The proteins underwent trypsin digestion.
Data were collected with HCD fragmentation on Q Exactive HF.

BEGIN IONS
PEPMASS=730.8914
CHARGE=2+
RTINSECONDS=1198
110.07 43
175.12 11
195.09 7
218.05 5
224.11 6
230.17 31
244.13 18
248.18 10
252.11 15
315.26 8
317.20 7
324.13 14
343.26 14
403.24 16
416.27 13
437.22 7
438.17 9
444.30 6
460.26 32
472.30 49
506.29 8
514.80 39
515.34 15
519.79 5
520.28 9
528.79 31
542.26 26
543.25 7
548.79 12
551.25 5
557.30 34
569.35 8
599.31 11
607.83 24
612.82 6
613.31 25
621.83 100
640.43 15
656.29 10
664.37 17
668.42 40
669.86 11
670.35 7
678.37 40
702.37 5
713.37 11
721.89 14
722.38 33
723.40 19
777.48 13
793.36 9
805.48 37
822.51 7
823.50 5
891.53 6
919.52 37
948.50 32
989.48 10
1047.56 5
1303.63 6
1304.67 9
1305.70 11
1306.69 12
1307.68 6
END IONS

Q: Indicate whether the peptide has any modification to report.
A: Yes, report a TMT 6/10/11-plex tag on the N-terminus.

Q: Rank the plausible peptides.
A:
1. (+229.16)-LEPVHNHGELS (very high)

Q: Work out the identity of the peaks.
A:
110.07 immonium H
195.09 int(HG)
224.11 int(HN-CO)
230.17 cleaved tag
252.11 int(HN)
315.26 a1
324.13 int(HGE)
343.26 b1
403.24 b5^2+
437.22 int(HGEL)
438.17 int(NHGE)
444.30 a2
460.26 b6^2+
472.30 b2
519.79 b7-H2O^2+
520.28 b7-NH3^2+
528.79 b7^2+
542.26 y5
548.79 b8-NH3^2+
551.25 y10-NH3^2+
557.30 b8^2+
569.35 b3
612.82 b9-H2O^2+
613.31 b9-NH3^2+
621.83 b9^2+
640.43 a4
668.42 b4
669.86 b10-NH3^2+
678.37 b10^2+
721.89 precursor-H2O^2+
722.38 precursor-NH3^2+
777.48 a5
793.36 y7
805.48 b5
891.53 a6
919.52 b6
989.48 y9

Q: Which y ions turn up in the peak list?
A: y5, y7 and y9.

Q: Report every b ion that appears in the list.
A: b1, b2, b3, b4, b5, b6, b7, b8, b9 and b10.

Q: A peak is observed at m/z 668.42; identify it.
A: The peak at m/z 668.42 is the ion b4, which here means the first 4 residues (LEPV), charge 1+.

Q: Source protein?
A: ATP-dependent 6-phosphofructokinase, platelet type (Pfkp, P47860), residues 776 to 786.